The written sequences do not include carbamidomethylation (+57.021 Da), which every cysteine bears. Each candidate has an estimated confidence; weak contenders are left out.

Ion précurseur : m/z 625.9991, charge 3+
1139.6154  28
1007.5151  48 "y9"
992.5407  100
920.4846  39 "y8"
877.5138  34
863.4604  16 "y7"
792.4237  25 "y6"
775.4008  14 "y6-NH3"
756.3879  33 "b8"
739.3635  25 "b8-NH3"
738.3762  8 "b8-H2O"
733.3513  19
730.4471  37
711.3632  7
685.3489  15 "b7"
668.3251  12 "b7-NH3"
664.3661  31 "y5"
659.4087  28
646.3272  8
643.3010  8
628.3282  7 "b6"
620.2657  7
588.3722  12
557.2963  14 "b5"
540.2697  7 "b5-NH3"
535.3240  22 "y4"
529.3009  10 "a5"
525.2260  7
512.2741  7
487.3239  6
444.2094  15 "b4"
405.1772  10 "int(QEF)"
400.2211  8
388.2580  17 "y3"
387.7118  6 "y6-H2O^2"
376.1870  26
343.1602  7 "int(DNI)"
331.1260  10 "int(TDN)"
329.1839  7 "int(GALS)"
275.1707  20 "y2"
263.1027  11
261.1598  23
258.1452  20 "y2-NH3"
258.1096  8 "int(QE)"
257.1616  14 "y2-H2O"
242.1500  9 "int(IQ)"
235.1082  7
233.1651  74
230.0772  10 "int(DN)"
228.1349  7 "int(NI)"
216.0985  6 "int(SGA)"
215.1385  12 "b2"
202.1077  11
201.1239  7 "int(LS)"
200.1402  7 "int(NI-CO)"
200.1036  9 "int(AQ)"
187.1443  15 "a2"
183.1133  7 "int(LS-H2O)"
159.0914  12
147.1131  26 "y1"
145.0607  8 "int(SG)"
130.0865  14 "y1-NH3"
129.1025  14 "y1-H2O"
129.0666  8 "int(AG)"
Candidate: LTDNIAGALSGAQEFIQK
Certainty: 99%
Other possibilities: -
Modified residues: none
Chemical formula: C82H134N22O28
Precursor error: +0.9 ppm
Bonds covered: 15 of 17
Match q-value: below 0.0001
From protein: Catalase (CAT, D7G1K9)
Location: 458-475
Organism: Ectocarpus siliculosus
Observed mass: 1874.975 Da
Residues the ladder does not order: L1-T2, D3-N4
Probably mixed in: IFDFAATNLIK, 2+, precursor 626.85. Ions: 261.1598 b2, 376.1870 b3, 487.3239 y4, 588.3722 y5, 659.4087 y6, 730.4471 y7, 877.5138 y8, 992.5407 y9, 1139.6154 y10

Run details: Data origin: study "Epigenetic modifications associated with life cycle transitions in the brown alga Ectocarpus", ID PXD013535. Sample: Ectocarpus siliculosus. Conditions of this sample: strain: Ec32; material: histones from isolated nuclei; extract: acid-extracted histones, SDS-PAGE gel band, protease digest. Protease: trypsin. Spectra were recorded on Q Exactive HF-X using HCD fragmentation.